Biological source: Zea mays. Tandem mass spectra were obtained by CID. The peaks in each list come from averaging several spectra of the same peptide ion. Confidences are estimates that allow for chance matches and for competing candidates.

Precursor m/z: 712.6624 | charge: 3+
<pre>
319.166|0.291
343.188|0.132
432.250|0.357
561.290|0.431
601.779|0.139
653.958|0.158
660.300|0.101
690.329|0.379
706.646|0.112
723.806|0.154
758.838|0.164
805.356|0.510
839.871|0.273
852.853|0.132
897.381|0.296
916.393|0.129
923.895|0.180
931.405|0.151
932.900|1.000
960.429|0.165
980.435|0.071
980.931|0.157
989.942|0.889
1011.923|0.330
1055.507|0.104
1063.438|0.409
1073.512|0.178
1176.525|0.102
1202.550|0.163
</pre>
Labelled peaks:
| m/z | ion |
|---|---|
| 319.166 | y3+ |
| 432.250 | y4+ |
| 561.290 | y5+ |
| 601.779 | b11++ |
| 690.329 | y6+ |
| 706.646 | precursor-H2O+++ |
| 723.806 | b13++ |
| 805.356 | y7+ |
| 839.871 | y14++ |
| 852.853 | b15++ |
| 897.381 | y15++ |
| 916.393 | y8-H2O+ |
| 923.895 | y16-H2O++ |
| 932.900 | y16++ |
| 960.429 | b9+ |
| 980.435 | y17-H2O++ |
| 980.931 | y17-NH3++ |
| 1055.507 | b10-H2O+ |
| 1063.438 | y9+ |
| 1073.512 | b10+ |
| 1176.525 | y10+ |
| 1202.550 | b11+ |
Likeliest peptide: SALADYHTTIEEDEELSGR - firm
Modified residues: none; Chemical formula: C89H138N24O37; Calculated monoisotopic mass: 2134.9655 Da; Share of listed intensity explained: 75%; Backbone bonds with an ion: 11 of 18; Stretches of unproven order: S1-L3, Y6-T9, S17-R19